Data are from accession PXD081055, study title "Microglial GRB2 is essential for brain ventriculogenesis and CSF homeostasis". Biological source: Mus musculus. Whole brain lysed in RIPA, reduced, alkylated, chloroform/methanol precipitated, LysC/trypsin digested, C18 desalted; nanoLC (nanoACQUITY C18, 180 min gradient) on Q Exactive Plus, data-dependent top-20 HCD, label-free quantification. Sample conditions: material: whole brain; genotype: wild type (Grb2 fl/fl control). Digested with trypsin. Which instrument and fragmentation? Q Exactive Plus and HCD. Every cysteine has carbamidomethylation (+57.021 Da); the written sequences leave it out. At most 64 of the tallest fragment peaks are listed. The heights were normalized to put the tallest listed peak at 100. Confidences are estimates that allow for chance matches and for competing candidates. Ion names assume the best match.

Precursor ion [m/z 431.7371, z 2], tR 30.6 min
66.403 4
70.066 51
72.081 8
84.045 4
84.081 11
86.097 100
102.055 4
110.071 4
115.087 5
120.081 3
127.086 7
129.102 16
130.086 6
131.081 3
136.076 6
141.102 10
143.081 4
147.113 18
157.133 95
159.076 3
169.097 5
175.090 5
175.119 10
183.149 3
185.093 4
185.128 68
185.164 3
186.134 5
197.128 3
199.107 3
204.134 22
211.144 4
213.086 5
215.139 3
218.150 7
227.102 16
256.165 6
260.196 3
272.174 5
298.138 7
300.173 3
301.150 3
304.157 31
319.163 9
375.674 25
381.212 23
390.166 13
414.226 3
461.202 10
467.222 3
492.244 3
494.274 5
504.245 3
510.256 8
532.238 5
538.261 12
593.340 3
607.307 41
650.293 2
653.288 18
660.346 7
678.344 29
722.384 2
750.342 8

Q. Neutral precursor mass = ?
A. In daltons, 861.460, from (m/z − 1.00728) × 2.

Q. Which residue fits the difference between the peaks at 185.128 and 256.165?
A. Gap 71.037: alanine (A), residue mass 71.037.

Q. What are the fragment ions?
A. 147.113: y_1 +K; 218.150: y_2 +A; 381.212: y_3 +Y; 510.256: y_4 +E; 607.307: y_5 +P; 304.157: y_5 2+; 678.344: y_6 +A; 185.128: b_2 +AL; 256.165: b_3 +A; 129.102: y_1-H2O; 130.086: y_1-NH3; 492.244: y_4-H2O; 157.133: a_2; 141.102: internal-AP-CO; 169.097: internal-AP; 199.107: internal-PE-CO; 227.102: internal-PE; 298.138: internal-APE; 390.166: internal-PEY; 461.202: internal-APEY; 70.066: imm. P; 84.045: imm. E-H2O; 84.081: imm. K-NH3; 86.097: imm. L/I; 102.055: imm. E; 136.076: imm. Y; 186.134: b_2 13C

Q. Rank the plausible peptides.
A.
1) ALAPEYAK: very high

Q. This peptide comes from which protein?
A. Protein disulfide-isomerase (P4hb, P09103), residues 60 to 67.

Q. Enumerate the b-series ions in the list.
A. b2 and b3.

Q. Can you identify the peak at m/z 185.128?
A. It is b_2 at m/z 185.128: the first 2 residues (AL), charge 1+.

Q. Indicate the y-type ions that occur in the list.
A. y1, y2, y3, y4, y5 and y6.